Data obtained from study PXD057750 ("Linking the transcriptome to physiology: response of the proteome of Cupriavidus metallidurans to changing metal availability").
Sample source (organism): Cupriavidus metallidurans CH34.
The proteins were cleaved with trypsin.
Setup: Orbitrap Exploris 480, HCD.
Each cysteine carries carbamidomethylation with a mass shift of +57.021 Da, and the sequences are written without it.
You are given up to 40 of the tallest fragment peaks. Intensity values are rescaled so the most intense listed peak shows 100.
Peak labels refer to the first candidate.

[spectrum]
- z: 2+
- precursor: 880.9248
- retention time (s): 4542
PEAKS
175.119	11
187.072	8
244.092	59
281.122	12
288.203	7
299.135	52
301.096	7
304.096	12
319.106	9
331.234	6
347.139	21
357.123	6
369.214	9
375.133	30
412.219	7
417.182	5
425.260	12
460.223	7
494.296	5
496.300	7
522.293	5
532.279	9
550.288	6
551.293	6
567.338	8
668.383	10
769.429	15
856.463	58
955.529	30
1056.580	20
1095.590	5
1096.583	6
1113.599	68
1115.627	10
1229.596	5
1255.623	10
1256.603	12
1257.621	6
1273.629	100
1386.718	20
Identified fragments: y1 175.119; y2 288.203; y3 425.260; y4 496.300; y5 567.338; y6 668.383; y7 769.429; y8 856.463; y9 955.529; y10 1056.580; y11 1113.599; y12 1273.629; y13 1386.718; b2 187.072; b3 244.092; b4 375.133; y11-H2O 1095.590; y11-NH3 1096.583; y12-H2O 1255.623; y12-NH3 1256.603; b4-H2O 357.123; a4 347.139; internal-CGT-H2O 301.096; internal-DGM 304.096; internal-CGT 319.106; internal-DGMI 417.182
Rank 1: ADGMICGTVSTTAAHLR
Match probability: 99%
Mods: only the fixed ones
Molecular formula: C71H121N23O25S2
Monoisotopic mass: 1759.8345 Da
Precursor error: +0.3 ppm
Explained intensity: 79%
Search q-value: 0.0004
Source protein: Fused malic enzyme oxidoreductase phosphotransacetylase (maeB1, Q1LIV8)
Protein positions: 654-670
Species: Cupriavidus metallidurans
Observed mass: 1759.835 Da
Residues whose order the peaks leave open: A1-D2